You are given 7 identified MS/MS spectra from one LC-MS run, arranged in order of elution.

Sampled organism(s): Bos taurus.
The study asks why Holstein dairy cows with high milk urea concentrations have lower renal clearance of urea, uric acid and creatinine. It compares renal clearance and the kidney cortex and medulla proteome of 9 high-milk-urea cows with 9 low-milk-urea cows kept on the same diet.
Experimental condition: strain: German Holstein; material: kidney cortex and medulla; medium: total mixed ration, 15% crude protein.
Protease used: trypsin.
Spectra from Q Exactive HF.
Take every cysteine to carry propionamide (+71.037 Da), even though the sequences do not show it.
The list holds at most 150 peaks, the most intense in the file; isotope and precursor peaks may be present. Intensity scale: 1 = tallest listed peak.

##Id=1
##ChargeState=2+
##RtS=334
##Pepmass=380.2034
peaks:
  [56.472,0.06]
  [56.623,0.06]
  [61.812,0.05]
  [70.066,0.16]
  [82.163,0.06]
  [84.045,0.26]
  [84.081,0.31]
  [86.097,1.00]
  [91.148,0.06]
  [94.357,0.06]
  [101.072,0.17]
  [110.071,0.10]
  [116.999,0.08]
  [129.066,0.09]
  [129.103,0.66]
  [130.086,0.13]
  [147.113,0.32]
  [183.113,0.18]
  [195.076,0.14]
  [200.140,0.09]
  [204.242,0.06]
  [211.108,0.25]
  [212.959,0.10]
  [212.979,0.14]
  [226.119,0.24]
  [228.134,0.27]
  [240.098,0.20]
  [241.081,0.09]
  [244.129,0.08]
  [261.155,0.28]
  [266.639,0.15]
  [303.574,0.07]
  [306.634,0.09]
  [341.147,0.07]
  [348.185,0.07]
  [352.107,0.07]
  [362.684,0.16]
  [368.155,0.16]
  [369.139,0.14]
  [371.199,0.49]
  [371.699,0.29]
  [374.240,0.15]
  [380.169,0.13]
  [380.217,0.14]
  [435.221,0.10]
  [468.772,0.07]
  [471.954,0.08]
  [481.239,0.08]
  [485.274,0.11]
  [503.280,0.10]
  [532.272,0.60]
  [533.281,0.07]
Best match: LNPSSNK
How sure: 99%
Chemical formula: C31H54N10O12
Error: -0.0 ppm
Matched intensity: 58%
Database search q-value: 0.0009
Species: Bos taurus
Precursor neutral mass: 758.392 Da
Assignments: [(86.097, "imm L/I"), (129.103, "y1-H2O"), (532.272, "y5"), (371.199, "p-H2O++"), (147.113, "y1"), (84.081, "imm K-NH3"), (371.699, "p-H2O++ 13C"), (261.155, "y2"), (228.134, "b2"), (211.108, "b2-NH3"), (70.066, "imm P"), (266.639, "y5++"), (130.086, "y1-NH3"), (435.221, "y4"), (200.140, "a2"), (481.239, "b5-H2O"), (244.129, "y2-NH3"), (348.185, "y3")]

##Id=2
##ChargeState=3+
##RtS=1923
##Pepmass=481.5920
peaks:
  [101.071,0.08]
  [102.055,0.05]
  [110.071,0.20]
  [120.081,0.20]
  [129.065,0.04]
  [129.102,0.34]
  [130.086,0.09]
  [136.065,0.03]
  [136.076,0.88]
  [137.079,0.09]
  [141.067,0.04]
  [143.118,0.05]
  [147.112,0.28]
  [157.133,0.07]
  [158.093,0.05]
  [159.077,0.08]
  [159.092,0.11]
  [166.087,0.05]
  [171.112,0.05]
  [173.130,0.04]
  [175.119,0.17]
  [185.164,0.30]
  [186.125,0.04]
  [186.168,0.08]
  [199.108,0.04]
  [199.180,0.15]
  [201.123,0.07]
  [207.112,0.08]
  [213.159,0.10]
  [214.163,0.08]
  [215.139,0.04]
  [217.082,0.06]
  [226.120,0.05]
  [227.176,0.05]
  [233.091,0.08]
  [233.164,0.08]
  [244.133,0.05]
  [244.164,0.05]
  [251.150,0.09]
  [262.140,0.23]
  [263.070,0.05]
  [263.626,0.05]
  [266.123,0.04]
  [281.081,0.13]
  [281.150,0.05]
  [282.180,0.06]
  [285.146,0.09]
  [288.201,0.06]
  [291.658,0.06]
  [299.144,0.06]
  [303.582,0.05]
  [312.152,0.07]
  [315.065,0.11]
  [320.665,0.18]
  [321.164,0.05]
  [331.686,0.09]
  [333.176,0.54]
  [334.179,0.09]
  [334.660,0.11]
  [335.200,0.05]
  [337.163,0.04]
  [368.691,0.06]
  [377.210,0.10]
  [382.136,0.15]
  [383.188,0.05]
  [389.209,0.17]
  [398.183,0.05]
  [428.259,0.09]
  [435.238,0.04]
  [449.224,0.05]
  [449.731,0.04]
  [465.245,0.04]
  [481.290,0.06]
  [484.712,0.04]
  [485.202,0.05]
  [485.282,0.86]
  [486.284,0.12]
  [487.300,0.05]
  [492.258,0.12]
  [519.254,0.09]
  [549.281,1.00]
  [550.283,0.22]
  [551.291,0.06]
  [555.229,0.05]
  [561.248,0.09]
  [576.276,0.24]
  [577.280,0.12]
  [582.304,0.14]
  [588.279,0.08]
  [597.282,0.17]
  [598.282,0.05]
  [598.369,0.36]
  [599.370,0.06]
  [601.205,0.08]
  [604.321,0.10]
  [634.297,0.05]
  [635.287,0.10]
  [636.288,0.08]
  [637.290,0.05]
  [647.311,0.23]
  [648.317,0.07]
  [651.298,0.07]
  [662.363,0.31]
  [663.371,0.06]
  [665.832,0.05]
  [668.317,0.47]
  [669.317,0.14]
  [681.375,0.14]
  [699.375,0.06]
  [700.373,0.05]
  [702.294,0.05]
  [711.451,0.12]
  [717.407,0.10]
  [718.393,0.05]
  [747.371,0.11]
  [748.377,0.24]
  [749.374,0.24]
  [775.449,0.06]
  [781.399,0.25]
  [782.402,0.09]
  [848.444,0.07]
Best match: LM[Oxidation]HQAALLGGM[Oxidation]IR
How sure: 99%
Chemical formula: C61H107N19O17S2
Error: +0.6 ppm
Matched intensity: 39%
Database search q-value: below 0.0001
Species: Bos taurus
Precursor neutral mass: 1441.754 Da
Assignments: [(549.281, "y5"), (485.282, "y5-CH4SO"), (668.317, "b6"), (598.369, "y6-CH4SO"), (662.363, "y6"), (781.399, "b7"), (550.283, "y5 13C"), (110.071, "imm H"), (597.282, "b5"), (175.119, "y1"), (669.317, "b6 13C"), (711.451, "y7-CH4SO"), (492.258, "y4"), (486.284, "y5-CH4SO 13C"), (334.660, "b6++"), (604.321, "b6-CH4SO"), (717.407, "b7-CH4SO"), (428.259, "y4-CH4SO"), (331.686, "y6++"), (782.402, "b7 13C"), (101.071, "imm Q"), (651.298, "b6-NH3"), (288.201, "y2"), (663.371, "y6 13C"), (299.144, "b5++"), (599.370, "y6-CH4SO 13C"), (551.291, "y5 13C2"), (775.449, "y7"), (158.093, "y1-NH3"), (398.183, "b3"), (598.282, "b5 13C"), (263.626, "b4++"), (435.238, "y3"), (337.163, "int(HQA)")]

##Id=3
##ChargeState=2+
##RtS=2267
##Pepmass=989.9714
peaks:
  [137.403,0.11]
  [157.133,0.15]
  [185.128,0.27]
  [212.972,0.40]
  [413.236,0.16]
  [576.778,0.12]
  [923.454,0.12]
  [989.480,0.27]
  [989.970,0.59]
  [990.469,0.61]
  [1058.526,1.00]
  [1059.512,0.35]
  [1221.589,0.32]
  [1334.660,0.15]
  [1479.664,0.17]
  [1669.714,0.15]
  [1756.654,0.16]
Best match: ALLDSEEYPNTEAQKDR
How sure: 90%
Chemical formula: C83H131N23O33
Error: +0.1 ppm
Matched intensity: 64%
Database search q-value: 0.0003
Species: Bos taurus
Precursor neutral mass: 1977.928 Da
Assignments: [(1058.526, "y9"), (990.469, "p++ 13C"), (989.970, "p++"), (1221.589, "y10"), (185.128, "b2"), (1479.664, "y12"), (413.236, "b4"), (157.133, "a2")]

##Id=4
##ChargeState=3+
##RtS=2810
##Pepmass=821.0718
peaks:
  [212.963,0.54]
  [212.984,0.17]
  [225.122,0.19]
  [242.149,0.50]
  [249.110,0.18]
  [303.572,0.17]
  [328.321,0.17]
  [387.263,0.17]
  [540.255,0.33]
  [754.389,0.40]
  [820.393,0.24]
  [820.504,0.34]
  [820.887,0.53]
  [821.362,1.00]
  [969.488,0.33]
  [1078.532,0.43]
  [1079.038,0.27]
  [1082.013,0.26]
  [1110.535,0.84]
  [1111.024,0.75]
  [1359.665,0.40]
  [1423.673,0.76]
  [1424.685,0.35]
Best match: LQGPEENAAKPEVESQTLAM[Oxidation]FR
How sure: 90%
Chemical formula: C105H169N29O37S
Error: -0.8 ppm
Matched intensity: 50%
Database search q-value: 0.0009
Species: Bos taurus
Precursor neutral mass: 2460.194 Da
Assignments: [(1110.535, "y20++"), (1423.673, "y12"), (242.149, "b2"), (1078.532, "y20-CH4SO++"), (754.389, "y6"), (1424.685, "y12 13C"), (969.488, "y8"), (540.255, "y4"), (1079.038, "y20-CH4SO++ 13C"), (1082.013, "y19++"), (225.122, "b2-NH3")]

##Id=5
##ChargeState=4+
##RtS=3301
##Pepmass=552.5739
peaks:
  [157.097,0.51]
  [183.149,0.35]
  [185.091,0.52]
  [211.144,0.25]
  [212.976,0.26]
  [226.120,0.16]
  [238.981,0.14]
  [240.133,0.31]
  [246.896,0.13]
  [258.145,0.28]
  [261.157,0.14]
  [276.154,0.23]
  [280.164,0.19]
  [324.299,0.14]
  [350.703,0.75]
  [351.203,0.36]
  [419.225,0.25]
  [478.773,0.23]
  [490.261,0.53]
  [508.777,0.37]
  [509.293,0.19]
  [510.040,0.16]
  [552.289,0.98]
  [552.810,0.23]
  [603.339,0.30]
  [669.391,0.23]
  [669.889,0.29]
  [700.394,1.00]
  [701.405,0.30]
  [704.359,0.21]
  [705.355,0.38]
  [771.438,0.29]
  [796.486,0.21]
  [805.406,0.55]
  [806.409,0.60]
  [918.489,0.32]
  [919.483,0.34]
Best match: EKGIVVGIKLDQGVAPLAGTNK
How sure: 90%
Chemical formula: C98H171N27O30
Error: -0.9 ppm
Matched intensity: 39%
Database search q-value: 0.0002
Species: Bos taurus
Precursor neutral mass: 2206.266 Da
Assignments: [(700.394, "y7"), (350.703, "y7++"), (490.261, "y5"), (351.203, "y7++ 13C"), (240.133, "b2-H2O"), (603.339, "y6"), (669.889, "b13++ 13C"), (771.438, "y8"), (258.145, "b2"), (419.225, "y4"), (669.391, "b13++"), (796.486, "b8"), (261.157, "y2")]

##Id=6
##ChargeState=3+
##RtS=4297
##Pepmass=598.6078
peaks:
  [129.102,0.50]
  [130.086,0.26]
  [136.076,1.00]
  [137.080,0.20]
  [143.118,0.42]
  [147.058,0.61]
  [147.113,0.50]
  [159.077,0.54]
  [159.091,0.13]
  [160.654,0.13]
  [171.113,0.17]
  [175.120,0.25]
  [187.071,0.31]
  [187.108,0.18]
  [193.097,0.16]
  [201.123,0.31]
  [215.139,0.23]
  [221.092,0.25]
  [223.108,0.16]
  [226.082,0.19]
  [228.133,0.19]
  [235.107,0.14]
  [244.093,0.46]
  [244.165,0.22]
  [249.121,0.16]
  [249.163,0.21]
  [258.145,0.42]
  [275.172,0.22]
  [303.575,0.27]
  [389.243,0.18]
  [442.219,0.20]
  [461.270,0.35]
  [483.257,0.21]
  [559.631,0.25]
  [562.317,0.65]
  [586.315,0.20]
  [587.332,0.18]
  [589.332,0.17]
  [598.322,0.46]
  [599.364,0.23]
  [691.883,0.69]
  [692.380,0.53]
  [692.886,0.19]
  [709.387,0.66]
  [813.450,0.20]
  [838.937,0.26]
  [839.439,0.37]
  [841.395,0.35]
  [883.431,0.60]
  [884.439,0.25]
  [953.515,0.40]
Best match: DAGYEFDICFTSVQK
How sure: 99%
Chemical formula: C80H116N18O27S
Error: +2.1 ppm
Matched intensity: 50%
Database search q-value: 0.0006
Precursor neutral mass: 1792.802 Da
Assignments: [(136.076, "imm Y"), (709.387, "y6"), (562.317, "y5"), (883.431, "y7"), (159.077, "a2"), (129.102, "y1-H2O"), (147.113, "y1"), (244.093, "b3"), (258.145, "y2-NH3"), (461.270, "y4"), (187.071, "b2"), (130.086, "y1-NH3"), (884.439, "y7 13C"), (221.092, "int(GY)"), (275.172, "y2"), (137.080, "imm Y 13C"), (442.219, "y7++"), (226.082, "b3-H2O"), (228.133, "int(VQ)"), (187.108, "int(SV)"), (249.121, "int(FT)"), (193.097, "int(GY-CO)")]

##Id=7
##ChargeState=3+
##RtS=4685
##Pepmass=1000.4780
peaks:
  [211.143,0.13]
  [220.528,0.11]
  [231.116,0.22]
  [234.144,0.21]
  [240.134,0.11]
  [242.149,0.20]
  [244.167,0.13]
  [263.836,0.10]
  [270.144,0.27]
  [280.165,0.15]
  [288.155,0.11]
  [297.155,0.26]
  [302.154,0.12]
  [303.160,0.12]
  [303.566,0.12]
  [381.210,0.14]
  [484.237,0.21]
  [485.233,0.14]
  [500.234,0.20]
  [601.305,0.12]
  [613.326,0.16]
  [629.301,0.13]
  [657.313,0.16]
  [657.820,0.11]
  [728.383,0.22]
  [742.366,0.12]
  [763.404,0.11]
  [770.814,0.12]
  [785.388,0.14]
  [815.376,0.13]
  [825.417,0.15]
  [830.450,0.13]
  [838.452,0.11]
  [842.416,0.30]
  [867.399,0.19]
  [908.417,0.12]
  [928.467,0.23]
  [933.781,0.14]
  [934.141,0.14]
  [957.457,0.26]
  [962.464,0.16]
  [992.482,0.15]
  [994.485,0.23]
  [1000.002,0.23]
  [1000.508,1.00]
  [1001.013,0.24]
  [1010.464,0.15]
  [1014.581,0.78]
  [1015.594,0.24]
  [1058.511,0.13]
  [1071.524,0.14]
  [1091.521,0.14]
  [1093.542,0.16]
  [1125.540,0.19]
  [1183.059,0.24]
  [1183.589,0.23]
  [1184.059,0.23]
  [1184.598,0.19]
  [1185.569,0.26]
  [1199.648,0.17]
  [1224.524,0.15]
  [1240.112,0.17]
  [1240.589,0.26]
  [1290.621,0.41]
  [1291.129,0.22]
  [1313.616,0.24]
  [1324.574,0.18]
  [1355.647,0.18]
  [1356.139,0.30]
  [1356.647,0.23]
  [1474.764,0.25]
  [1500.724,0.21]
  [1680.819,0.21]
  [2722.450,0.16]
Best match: HYLSQWIEGQAWDSIDLDNPQENIK
How sure: 90%
Chemical formula: C134H195N35O44
Error: +0.8 ppm
Matched intensity: 16%
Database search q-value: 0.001
Species: Bos taurus
Precursor neutral mass: 2998.412 Da
Assignments: [(957.457, "y8"), (1185.569, "y10"), (1313.616, "b11"), (928.467, "b7"), (728.383, "y6"), (1500.724, "y13"), (657.313, "b11++"), (613.326, "y5-H2O"), (485.233, "int(QENI)"), (815.376, "b6"), (629.301, "b5"), (601.305, "a5"), (657.820, "b11++ 13C")]